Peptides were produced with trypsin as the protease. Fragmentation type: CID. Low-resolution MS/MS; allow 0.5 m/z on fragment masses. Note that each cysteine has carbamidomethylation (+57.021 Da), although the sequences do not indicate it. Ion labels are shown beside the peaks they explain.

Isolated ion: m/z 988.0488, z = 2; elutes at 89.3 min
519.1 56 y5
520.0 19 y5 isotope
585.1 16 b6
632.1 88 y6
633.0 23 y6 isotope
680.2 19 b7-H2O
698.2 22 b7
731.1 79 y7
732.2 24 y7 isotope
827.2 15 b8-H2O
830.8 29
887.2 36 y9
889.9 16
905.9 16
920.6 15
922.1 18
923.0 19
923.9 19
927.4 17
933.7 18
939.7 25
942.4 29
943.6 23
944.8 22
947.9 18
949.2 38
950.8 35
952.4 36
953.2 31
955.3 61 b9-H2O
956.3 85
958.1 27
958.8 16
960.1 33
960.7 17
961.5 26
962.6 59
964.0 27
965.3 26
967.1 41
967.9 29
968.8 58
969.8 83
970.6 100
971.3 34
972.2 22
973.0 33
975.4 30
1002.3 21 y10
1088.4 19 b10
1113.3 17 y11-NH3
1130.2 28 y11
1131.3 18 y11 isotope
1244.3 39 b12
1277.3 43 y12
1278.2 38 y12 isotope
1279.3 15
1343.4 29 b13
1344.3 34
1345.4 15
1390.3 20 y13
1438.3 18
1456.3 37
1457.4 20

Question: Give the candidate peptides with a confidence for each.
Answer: TTIVGLIFQDGVVLGADTR (prob. 99%)